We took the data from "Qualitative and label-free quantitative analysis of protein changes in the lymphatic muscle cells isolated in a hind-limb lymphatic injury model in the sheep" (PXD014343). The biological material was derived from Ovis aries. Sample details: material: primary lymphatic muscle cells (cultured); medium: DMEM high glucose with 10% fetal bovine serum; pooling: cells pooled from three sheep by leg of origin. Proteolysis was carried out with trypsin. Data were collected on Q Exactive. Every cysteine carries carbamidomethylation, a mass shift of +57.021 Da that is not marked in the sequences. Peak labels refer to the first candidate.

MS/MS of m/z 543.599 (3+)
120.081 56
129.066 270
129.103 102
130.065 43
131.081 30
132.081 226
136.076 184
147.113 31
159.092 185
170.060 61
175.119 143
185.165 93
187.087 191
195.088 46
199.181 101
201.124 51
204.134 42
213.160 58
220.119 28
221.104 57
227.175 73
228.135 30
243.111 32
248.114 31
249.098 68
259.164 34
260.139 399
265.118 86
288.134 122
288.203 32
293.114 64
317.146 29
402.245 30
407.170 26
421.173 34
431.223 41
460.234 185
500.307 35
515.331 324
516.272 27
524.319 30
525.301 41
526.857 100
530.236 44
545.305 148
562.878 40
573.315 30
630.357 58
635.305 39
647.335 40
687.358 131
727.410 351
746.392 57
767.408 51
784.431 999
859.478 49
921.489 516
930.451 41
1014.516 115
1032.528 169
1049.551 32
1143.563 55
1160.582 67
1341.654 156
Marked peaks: y(1) = 175.12; y(2) = 288.20; y(3) = 402.25; y(4) = 515.33; y(5) = 630.36; y(6) = 727.41; y(7) = 784.43; y(8) = 921.49; y(9) = 1049.55; y(11) = 1341.65; b(2) = 288.13; y(7)-17 = 767.41; y(9)-17 = 1032.53; y(9)-18(2+) = 516.27; y(10)-18 = 1160.58; a(2) = 260.14; internal HG = 195.09; internal LN = 228.14; internal YE-28 = 265.12; internal YE = 293.11; internal HGPD = 407.17; internal YEQ = 421.17; immonium Y = 136.08; immonium W = 159.09
Proposed peptide: TWYEQHGPDLNLR [0.99]
Monoisotopic mass: 1627.7743 Da
Explained intensity: 59%
Bonds covered: 10 of 12
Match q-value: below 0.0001
Residues whose order the peaks leave open: T1-W2, Y3-E4